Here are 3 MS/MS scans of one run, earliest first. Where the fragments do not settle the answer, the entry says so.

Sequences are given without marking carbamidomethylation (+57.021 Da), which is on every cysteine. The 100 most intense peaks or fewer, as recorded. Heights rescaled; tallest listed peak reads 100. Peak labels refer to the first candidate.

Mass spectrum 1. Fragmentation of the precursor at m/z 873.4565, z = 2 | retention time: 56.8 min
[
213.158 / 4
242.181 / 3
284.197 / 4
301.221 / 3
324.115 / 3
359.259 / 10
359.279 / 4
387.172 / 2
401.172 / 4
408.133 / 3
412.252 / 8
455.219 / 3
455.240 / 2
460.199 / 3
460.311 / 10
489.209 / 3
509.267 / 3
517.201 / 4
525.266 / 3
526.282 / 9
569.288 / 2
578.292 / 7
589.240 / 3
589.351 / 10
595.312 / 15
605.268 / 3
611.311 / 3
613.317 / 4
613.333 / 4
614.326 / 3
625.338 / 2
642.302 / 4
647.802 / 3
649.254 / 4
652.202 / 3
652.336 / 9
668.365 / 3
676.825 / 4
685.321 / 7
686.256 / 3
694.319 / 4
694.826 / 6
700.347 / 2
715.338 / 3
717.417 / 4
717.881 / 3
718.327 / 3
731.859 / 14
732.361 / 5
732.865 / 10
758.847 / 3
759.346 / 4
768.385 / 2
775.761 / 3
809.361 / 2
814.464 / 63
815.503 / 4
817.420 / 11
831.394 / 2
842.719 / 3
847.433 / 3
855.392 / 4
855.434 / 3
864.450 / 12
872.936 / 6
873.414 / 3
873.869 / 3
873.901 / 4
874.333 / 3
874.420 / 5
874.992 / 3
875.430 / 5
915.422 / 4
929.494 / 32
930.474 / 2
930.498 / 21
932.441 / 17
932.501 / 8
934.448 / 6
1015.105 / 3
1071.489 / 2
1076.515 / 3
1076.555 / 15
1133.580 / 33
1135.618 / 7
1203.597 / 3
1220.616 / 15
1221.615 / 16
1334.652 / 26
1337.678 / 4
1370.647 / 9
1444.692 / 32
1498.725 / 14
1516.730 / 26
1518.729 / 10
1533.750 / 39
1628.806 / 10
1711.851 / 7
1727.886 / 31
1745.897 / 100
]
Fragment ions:
| m/z | ion |
|---|---|
| 359.259 | y3 |
| 460.311 | y4 |
| 589.351 | y5 |
| 717.417 | y6 |
| 814.464 | y7 |
| 929.494 | y8 |
| 1076.555 | y9 |
| 1133.580 | y10 |
| 1220.616 | y11 |
| 1334.652 | y12 |
| 731.859 | y13²⁺ |
| 1533.750 | y14 |
| 213.158 | b2 |
| 284.197 | b3 |
| 412.252 | b4 |
| 613.333 | b6 |
| 817.420 | b8 |
| 932.441 | b9 |
| 1203.597 | y11-NH3 |
| 1444.692 | y13-H2O |
| 1516.730 | y14-NH3 |
| 1628.806 | y15-H2O |
| 509.267 | b5-NH3 |
| 595.312 | b6-H2O |
| 652.336 | b7-H2O |
| 915.422 | b9-NH3 |
| 1370.647 | b13-NH3 |
| 864.450 | precursor-H2O²⁺ |
| 1745.897 | precursor |
| 569.288 | PQETL internal |
| 732.361 | y13²⁺ isotope |
| 930.498 | y8 isotope |
| 1221.615 | y11 isotope |
Putative peptide: VLAQNSGFDPQETLVK
Est. probability: 0.99
Lower-ranked matches: none found
Formula: C77H124N20O26
Matched intensity: 66%
Backbone bonds with an ion: 12 of 15

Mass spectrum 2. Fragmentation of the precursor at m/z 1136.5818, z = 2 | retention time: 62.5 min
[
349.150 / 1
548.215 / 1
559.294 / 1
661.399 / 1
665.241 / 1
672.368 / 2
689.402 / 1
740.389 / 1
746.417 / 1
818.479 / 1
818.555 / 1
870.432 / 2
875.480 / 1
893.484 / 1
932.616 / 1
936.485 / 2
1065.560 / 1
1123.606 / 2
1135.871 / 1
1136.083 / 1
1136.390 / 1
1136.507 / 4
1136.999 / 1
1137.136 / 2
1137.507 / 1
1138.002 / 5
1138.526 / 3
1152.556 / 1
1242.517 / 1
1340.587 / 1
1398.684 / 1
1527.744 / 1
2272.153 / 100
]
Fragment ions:
| m/z | ion |
|---|---|
| 818.479 | y8 |
| 1398.684 | y13 |
| 689.402 | b6 |
| 746.417 | b7 |
| 1152.556 | b11 |
| 559.294 | b5-NH3 |
| 672.368 | b6-NH3 |
| 870.432 | b17-H2O²⁺ |
| 661.399 | a6 |
| 2272.153 | precursor |
Putative peptide: KVFSNIGGAYDSNTGVFTAPVK
Est. probability: 0.60
Lower-ranked matches: none found

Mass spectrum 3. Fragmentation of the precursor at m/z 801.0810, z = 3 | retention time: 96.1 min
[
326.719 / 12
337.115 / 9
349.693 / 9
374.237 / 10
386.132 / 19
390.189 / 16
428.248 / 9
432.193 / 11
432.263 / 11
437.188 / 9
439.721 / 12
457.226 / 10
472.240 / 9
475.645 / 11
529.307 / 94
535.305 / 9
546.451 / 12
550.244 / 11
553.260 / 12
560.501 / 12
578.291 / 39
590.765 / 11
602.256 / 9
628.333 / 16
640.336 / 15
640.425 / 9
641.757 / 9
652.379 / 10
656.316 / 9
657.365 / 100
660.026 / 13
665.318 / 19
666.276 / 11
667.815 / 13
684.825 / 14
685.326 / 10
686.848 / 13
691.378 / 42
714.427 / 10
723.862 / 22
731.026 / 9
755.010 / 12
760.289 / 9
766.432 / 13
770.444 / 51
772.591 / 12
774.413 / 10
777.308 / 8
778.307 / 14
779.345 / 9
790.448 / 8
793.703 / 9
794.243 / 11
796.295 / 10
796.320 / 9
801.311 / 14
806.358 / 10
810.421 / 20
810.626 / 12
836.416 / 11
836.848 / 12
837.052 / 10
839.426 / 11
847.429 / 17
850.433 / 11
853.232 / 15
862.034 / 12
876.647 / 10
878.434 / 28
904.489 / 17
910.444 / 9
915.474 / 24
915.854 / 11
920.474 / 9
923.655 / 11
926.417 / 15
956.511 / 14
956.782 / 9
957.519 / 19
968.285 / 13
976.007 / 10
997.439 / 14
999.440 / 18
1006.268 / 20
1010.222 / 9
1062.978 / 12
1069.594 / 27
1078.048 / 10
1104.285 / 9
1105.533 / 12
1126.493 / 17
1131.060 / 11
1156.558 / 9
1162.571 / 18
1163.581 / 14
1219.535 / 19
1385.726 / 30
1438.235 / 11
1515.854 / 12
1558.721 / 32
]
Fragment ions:
| m/z | ion |
|---|---|
| 432.263 | y4 |
| 529.307 | y5 |
| 657.365 | y6 |
| 770.444 | y7 |
| 956.511 | y9 |
| 1069.594 | y10 |
| 535.305 | y10²⁺ |
| 1219.535 | b12 |
| 640.336 | y6-NH3 |
| 777.308 | b8-H2O |
| 457.226 | DLID internal |
Putative peptide: DGSISTSM[Oxidation]PVLDLIDAIQPGSIR
Est. probability: 0.90
Lower-ranked matches: none found
Formula: C102H173N27O37S
Matched intensity: 23%
Backbone bonds with an ion: 7 of 22

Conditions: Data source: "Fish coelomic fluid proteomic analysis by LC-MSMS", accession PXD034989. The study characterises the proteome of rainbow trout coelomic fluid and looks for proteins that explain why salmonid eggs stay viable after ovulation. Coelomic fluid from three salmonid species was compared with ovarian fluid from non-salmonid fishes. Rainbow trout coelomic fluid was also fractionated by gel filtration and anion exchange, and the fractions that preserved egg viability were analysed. Enzymatic digestion was performed using trypsin. Spectra were acquired on timsTOF Pro.